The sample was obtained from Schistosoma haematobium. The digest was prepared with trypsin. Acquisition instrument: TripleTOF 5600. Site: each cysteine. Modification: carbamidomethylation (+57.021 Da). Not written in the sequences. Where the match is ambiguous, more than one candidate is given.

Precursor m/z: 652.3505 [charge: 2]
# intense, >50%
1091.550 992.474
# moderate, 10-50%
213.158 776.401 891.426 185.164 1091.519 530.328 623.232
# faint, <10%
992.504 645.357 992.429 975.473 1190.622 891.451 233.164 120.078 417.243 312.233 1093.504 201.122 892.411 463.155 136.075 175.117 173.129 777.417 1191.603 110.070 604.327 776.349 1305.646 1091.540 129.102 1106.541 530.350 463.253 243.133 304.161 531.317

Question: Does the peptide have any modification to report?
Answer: No modifications to list.

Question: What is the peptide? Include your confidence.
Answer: IVVTDMDLIER (99%)

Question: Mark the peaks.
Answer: 992.474 -> y8, 213.158 -> b2, 776.401 -> y6, 891.426 -> y7, 185.164 -> a2, 530.328 -> y4, 645.357 -> y5, 1190.622 -> y10, 417.243 -> y3, 312.233 -> b3, 201.122 -> VT internal, 175.117 -> y1, 173.129 -> VT-CO internal, 1091.540 -> y9, 243.133 -> IE internal, 304.161 -> y2